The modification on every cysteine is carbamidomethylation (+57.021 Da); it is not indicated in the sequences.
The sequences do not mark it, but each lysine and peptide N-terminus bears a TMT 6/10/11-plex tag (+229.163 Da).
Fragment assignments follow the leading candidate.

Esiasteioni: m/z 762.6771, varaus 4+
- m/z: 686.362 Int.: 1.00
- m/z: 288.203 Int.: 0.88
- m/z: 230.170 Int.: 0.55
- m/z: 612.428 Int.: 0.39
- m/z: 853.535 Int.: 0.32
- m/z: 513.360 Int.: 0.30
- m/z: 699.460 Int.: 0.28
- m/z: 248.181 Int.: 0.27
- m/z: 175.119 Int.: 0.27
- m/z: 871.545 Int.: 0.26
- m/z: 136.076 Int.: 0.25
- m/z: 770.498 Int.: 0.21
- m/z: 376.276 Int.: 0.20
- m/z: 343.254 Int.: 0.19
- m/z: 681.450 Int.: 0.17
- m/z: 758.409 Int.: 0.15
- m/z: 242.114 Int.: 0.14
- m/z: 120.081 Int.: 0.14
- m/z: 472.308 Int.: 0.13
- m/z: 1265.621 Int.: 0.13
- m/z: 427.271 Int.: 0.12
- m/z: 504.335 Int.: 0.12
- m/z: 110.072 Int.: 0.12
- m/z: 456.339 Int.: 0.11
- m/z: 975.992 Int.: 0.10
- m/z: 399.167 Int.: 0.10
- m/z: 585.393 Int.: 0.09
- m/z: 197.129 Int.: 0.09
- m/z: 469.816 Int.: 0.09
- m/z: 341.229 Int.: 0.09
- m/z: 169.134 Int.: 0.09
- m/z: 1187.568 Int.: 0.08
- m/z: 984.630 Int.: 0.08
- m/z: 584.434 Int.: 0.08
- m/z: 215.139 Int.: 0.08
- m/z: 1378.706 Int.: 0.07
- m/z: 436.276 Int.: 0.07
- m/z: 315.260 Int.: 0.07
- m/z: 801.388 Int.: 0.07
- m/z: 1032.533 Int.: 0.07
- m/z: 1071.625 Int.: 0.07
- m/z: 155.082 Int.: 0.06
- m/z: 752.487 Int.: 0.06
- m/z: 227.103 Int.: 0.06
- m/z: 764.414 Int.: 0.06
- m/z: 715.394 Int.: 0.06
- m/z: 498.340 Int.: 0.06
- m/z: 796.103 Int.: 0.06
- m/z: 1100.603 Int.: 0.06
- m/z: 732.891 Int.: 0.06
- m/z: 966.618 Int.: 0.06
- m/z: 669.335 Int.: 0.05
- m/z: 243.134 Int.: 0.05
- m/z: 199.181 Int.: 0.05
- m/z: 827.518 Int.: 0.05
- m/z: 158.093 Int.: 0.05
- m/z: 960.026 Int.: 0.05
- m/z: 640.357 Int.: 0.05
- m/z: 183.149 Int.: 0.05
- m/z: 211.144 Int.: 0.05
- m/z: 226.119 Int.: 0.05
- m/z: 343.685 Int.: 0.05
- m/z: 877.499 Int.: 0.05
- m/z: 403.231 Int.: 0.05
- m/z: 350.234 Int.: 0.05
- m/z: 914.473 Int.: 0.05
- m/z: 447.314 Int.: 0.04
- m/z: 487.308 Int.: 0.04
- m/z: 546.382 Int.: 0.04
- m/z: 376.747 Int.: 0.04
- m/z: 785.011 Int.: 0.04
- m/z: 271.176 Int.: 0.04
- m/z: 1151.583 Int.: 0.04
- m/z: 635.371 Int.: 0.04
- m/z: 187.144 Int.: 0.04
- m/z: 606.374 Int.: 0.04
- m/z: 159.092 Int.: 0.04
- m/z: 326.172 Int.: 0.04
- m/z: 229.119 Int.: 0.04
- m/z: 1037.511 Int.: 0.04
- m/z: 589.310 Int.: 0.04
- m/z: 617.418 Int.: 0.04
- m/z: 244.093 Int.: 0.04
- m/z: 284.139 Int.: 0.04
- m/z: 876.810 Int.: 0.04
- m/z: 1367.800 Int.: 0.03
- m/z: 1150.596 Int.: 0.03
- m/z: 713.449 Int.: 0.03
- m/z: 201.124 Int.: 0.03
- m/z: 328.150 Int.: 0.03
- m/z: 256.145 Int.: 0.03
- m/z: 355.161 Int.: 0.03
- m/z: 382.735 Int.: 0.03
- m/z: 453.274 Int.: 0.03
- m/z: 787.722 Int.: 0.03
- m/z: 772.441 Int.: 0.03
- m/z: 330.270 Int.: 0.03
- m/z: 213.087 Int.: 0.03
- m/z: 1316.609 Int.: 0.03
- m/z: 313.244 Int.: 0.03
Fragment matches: [(175.12, "y1+"), (288.20, "y2+"), (403.23, "y3+"), (589.31, "y4+"), (686.36, "y5+"), (343.69, "y5++"), (801.39, "y6+"), (914.47, "y7+"), (1187.57, "y10+"), (1316.61, "y11+"), (975.99, "y14++"), (1032.53, "y15++"), (343.25, "b1+"), (456.34, "b2+"), (513.36, "b3+"), (612.43, "b4+"), (699.46, "b5+"), (770.50, "b6+"), (871.55, "b7+"), (984.63, "b8+"), (785.01, "b11++"), (158.09, "y1-NH3+"), (271.18, "y2-NH3+"), (669.34, "y5-NH3+"), (681.45, "b5-H2O+"), (752.49, "b6-H2O+"), (853.54, "b7-H2O+"), (966.62, "b8-H2O+"), (315.26, "a1+"), (584.43, "a4+"), (187.14, "TL-CO internal"), (197.13, "TL-H2O internal"), (201.12, "ID-CO internal"), (213.09, "DP internal"), (215.14, "TL internal"), (229.12, "ID internal"), (243.13, "EI internal"), (256.15, "PW-CO internal"), (284.14, "PW internal"), (326.17, "IDP internal"), (399.17, "DPW internal"), (472.31, "NK internal"), (585.39, "INK internal"), (635.37, "NKY internal"), (764.41, "NKYE internal"), (136.08, "Imm-Y"), (159.09, "Imm-W"), (230.17, "intact tag")]
Top hit: LLGVSATLINKYEGSEIDPWDIR
Confidence: confident, 99%
Modified residues: only the fixed ones; Formula: C133[13C]8H225N31[15N]2O41; Precursor error: +1.6 ppm; Intensity explained: 67%; Cleavages seen: 19 of 22; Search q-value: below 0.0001; Protein's organism: Synechococcus elongatus; Residues the ladder does not order: N10-K11, G14-E16

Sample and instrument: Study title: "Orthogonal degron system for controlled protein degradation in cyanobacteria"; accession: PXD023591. This sample is of Synechococcus elongatus PCC 7942 = FACHB-805 origin. Sample details: strain: PCC 7942; method: TMT labelling, nanoLC-MS/MS Q Exactive HF-X, HCD DDA; mixed conditions: uninduced, 2 h induced, 4 h induced degron system (3 replicates each). Enzyme used for proteolysis: trypsin.